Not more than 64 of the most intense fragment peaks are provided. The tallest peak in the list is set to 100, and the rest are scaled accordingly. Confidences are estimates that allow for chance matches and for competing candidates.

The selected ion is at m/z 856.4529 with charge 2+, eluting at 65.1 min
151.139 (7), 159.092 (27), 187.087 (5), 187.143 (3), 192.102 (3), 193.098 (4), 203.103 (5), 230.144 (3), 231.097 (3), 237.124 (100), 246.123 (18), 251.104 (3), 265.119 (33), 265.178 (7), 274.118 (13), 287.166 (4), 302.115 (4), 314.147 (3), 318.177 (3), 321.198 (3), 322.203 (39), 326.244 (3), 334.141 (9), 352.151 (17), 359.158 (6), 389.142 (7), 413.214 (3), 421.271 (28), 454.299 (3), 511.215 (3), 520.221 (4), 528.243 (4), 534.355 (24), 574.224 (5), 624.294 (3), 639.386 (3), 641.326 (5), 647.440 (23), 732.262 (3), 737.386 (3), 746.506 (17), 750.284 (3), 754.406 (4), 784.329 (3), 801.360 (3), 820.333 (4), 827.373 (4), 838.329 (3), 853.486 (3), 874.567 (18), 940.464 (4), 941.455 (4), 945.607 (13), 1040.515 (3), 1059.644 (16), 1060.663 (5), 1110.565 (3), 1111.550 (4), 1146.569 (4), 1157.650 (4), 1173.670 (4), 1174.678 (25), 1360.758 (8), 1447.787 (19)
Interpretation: TYSWDNAQVILVGNK(+4.03), probability 0.50 or TYSWDNAQVLLVGNK(+4.03), probability 0.50
The I/L forms fit the peaks equally well.
Neutral mass: 1710.891 Da
What each peak is for the leading candidate:
a2 237.124
y3 322.203
b2 265.119
y4 421.271
Imm-W 159.092
y11 1174.678
y5 534.355
y6 647.440
y13 1447.787
SW-CO internal 246.123
y8 874.567
y7 746.506
b3 352.151
y10 1059.644
y9 945.607
SW internal 274.118
b3-H2O 334.141
y12 1360.758
y1 151.139
y2 265.178
WD internal 302.115
b4-H2O 520.221
y11-NH3 1157.650
b7-H2O 820.333
NAQV internal 413.214
YS internal 251.104
NAQ internal 314.147
b7 838.329
b6-NH3 750.284
VIL internal 326.244

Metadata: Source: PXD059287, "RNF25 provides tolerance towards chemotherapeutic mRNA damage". The analysed material came from Homo sapiens. Recorded for this sample: strain: HAP1; material: cells; dose: 5 µM; time: 4 hours; extract: diGly (ubiquitin remnant) peptide enrichment. Cleaved with trypsin. The instrument was Q Exactive Plus, and the fragmentation method was HCD.